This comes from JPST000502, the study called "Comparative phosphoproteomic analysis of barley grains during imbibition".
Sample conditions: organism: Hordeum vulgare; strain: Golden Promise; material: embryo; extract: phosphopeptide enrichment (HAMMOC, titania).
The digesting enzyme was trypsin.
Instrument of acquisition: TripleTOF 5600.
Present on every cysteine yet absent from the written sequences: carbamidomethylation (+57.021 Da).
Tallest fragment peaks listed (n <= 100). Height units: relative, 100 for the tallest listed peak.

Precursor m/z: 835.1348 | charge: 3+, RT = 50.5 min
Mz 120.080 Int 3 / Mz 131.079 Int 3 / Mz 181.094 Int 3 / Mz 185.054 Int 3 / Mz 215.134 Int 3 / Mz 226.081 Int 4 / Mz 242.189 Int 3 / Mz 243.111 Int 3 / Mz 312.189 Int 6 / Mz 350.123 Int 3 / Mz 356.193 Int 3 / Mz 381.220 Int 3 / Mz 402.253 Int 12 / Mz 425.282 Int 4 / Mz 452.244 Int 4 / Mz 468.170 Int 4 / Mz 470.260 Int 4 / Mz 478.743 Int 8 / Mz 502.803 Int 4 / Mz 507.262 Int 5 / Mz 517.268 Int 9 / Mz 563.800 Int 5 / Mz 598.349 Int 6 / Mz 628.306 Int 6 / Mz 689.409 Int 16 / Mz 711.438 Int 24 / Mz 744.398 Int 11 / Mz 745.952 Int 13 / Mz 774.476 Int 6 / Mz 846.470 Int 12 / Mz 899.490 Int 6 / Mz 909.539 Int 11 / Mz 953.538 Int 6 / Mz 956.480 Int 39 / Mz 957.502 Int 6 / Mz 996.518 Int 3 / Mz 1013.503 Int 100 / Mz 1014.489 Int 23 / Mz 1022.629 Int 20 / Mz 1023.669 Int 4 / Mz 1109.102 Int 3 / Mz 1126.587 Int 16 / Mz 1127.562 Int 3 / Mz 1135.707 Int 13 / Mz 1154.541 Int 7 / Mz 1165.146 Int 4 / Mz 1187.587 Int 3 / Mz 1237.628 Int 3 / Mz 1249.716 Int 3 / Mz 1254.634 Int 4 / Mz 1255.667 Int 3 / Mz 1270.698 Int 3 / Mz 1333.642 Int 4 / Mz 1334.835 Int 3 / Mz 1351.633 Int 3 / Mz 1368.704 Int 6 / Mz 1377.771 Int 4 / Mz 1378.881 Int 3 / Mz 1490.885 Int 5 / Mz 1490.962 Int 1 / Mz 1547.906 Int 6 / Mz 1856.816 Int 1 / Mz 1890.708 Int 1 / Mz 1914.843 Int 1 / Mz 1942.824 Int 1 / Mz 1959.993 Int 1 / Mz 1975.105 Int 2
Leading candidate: KLQDLLPTIINQLGPDNLDNLR (confident, 99%)
PTMs: none
Monoisotopic mass: 2502.3806 Da
Bond coverage: 14 of 21
Order not shown by the fragments: K1-L2, Q3-L5, P7-T8, P15-D16, N17-L18, N20-L21
Annotated peaks: 402.253: y_3, 517.268: y_4, 744.398: y_6, 956.480: y_8, 478.743: y_8^2, 1013.503: y_9, 507.262: y_9^2, 1126.587: y_10, 563.800: y_10^2, 1254.634: y_11, 1368.704: y_12, 953.538: y_17^2, 242.189: b_2, 598.349: b_5, 711.438: b_6, 909.539: b_8, 1022.629: b_9, 1135.707: b_10, 689.409: b_12^2, 1490.885: b_13, 745.952: b_13^2, 1547.906: b_14, 774.476: b_14^2, 1165.146: b_21^2, 1237.628: y_11-NH3, 502.803: b_9-H2O^2, 243.111: int(NQ), 356.193: int(INQ), 470.260: int(LQDL)